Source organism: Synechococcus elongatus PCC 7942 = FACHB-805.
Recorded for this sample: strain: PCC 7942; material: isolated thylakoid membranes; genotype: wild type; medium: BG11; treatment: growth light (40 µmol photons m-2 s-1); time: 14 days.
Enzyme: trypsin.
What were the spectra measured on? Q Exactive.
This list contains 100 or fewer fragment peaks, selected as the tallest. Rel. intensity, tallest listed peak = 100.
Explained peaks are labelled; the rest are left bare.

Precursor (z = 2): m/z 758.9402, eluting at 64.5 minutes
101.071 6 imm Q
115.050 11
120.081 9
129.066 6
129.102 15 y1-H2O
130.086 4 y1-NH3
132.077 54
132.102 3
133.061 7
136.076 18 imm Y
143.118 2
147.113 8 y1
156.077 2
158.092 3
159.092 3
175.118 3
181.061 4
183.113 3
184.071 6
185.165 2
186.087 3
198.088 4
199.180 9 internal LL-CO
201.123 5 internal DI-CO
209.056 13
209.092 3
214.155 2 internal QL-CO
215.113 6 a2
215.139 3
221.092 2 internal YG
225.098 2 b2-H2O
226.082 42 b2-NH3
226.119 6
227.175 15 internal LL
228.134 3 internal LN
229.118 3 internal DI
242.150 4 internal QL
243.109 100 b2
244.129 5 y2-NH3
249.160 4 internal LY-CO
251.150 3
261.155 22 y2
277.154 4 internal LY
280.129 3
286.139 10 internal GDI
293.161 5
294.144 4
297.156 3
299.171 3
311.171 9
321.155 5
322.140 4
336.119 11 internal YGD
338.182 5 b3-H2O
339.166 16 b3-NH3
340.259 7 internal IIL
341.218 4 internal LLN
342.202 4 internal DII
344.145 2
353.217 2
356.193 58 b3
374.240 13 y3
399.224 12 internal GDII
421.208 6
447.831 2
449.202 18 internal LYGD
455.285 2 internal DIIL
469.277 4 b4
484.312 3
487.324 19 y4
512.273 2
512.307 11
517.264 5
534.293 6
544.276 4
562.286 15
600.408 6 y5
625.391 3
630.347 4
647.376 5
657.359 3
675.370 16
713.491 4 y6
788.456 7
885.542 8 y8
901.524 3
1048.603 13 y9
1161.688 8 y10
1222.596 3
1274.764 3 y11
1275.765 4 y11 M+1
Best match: NQLLYGDIILLNK (high)
Matched intensity: 64%
Cleavages seen: 10 of 12
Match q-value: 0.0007
Protein: CobW C-terminal domain-containing protein (Synpcc7942_0956, Q31PN3)
Location: 157-169
Species: Synechococcus elongatus